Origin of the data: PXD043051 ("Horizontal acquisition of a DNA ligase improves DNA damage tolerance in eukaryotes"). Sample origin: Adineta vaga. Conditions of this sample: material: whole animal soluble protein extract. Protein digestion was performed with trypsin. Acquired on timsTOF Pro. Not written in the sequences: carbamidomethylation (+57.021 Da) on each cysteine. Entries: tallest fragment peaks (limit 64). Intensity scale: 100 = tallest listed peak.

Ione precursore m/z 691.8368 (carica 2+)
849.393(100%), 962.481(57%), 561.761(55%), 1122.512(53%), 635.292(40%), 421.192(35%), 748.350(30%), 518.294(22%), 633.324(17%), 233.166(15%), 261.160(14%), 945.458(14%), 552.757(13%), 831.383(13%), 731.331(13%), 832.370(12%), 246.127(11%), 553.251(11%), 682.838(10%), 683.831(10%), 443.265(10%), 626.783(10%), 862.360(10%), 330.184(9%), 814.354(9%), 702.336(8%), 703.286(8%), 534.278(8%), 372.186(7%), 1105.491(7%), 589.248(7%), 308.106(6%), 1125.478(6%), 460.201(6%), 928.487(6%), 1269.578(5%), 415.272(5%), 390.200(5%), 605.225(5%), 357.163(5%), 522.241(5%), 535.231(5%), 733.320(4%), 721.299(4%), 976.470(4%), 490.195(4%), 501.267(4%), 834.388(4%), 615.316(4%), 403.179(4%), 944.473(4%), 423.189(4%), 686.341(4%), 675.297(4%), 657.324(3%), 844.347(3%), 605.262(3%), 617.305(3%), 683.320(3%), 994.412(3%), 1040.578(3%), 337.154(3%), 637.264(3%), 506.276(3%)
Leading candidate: IFCITDDKENK
Probability correct: 50%
Alternative assignments: LFCITDDKENK 50%
Leucine and isoleucine cannot be told apart here.
Observed mass: 1381.659 Da
Peaks accounted for for the first candidate: 849.393 [y7], 962.481 [y8], 561.761 [b9^2+], 1122.512 [b9], 635.292 [y10^2+], 421.192 [b3], 748.350 [y6], 518.294 [y4], 633.324 [y5], 233.166 [a2], 261.160 [b2], 945.458 [y8-NH3], 552.757 [b9-H2O^2+], 831.383 [y7-H2O], 731.331 [y6-NH3], 832.370 [y7-NH3], 553.251 [b9-NH3^2+], 682.838 [p-H2O^2+], 626.783 [y10-NH3^2+], 534.278 [b4], 372.186 [y3-H2O], 1105.491 [b9-NH3], 308.106 [internal-FC], 460.201 [internal-TDDK], 1269.578 [y10], 390.200 [y3], 522.241 [internal-FCIT], 490.195 [internal-CITD], 501.267 [y4-NH3], 615.316 [y5-H2O], 403.179 [b3-H2O], 944.473 [y8-H2O], 617.305 [b5-H2O], 683.320 [p-NH3^2+]